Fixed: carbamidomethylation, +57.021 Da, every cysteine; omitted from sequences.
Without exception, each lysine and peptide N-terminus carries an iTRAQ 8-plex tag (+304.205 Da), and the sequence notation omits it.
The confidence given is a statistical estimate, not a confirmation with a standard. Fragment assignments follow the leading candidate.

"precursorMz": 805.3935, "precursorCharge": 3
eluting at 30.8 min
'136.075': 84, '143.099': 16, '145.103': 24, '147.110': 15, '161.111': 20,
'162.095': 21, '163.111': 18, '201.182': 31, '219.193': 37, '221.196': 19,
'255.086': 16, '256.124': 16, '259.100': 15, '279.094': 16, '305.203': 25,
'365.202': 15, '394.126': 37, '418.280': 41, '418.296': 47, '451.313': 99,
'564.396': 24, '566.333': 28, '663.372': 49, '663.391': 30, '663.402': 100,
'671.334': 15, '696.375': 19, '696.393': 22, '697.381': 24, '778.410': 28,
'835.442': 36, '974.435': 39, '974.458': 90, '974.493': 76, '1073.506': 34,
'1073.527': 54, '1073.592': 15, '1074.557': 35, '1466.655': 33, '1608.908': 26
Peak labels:
* 451.313 = y1 +K
* 663.402 = y3 +PD
* 778.410 = y4 +D
* 835.442 = y5 +G
* 671.334 = y9^2+
* 418.296 = b1 +I
* 696.393 = b3 +YD
* 974.493 = b5 +YD
* 1073.527 = b6 +V
* 1466.655 = b9 +YN(deam)D
* 279.094 = internal-YD
* 394.126 = internal-DYD
* 136.075 = imm. Y
Possible identities:
- IYDYDVYN(deam)DLGDPDK (confidence 90%)
- IYDYDVYNDLGDPDK as its M+1 isotope (confidence 5%)
Monoisotopic mass: 2413.1787 Da | Precursor mass error: -8.3 ppm | Explained intensity: 47% | Bonds covered: 9 of 14 | Precursor neutral mass: 2413.159 Da

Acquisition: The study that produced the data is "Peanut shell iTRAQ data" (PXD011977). Organism of origin: Arachis hypogaea. Sample details: run type: fraction series; material: shell; extract: high-pH reversed-phase peptide fraction; itraq channels: mixed treatment conditions. The protease here was trypsin. Instrument: TripleTOF 5600.